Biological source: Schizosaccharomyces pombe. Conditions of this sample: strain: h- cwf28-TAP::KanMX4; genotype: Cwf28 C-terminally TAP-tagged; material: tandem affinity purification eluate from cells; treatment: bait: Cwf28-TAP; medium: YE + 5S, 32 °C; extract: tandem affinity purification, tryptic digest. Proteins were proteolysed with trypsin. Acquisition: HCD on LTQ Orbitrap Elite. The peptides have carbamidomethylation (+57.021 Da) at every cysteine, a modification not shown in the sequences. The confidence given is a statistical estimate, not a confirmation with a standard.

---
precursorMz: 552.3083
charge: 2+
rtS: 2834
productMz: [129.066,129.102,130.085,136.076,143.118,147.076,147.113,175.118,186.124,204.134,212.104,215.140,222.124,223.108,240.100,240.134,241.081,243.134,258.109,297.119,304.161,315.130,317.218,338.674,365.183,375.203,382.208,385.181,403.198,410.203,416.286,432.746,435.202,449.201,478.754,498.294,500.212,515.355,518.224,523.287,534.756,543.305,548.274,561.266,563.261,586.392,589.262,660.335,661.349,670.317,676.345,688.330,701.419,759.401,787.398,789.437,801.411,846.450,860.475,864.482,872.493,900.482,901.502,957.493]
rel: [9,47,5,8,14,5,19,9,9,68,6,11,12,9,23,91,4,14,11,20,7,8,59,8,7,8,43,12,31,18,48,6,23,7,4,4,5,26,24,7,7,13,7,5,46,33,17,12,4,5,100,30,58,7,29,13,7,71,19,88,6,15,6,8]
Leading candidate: [-17.0265]-QKYDAVVLGK
Chance of being right: 0.99
Could also be: nothing close
Modified residues: cyclisation to pyroglutamate on the N-terminus | Formula: C51H82N12O15 | Mass error: -0.2 ppm | Explained intensity: 59% | Bond coverage: 8 of 9 | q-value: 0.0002 | Protein match: Large ribosomal subunit protein uL5A (rpl1101, P0CT77) | Residues: 165-174 | Measured neutral mass: 1102.602 Da
Assigned peaks:
| m/z | ion |
|---|---|
| 240.134 | b2 |
| 864.482 | y8 |
| 204.134 | y2 |
| 317.218 | y3 |
| 701.419 | y7 |
| 416.286 | y4 |
| 129.102 | y1-H2O |
| 586.392 | y6 |
| 403.198 | b3 |
| 688.330 | b6 |
| 787.398 | b7 |
| 515.355 | y5 |
| 518.224 | b4 |
| 147.113 | y1 |
| 589.262 | b5 |
| 900.482 | b8 |
| 543.305 | prec-H2O 2+ |
| 222.124 | b2-H2O |
| 660.335 | a6 |
| 186.124 | y2-H2O |
| 223.108 | b2-NH3 |
| 136.076 | Imm-Y |
| 375.203 | a3 |
| 449.201 | internal YDAV |
| 759.401 | a7 |
| 872.493 | a8 |
| 432.746 | y8 2+ |
| 670.317 | b6-H2O |
| 500.212 | b4-H2O |
| 561.266 | a5 |
| 130.085 | y1-NH3 |
Likely co-fragmented peptide: EQGILQMER, charge 2, m/z 552.28; its peaks: y1 175.118, b2 258.109, y2 304.161, b3 315.130, y3 435.202, y4 563.261, y5 676.345, y7 846.450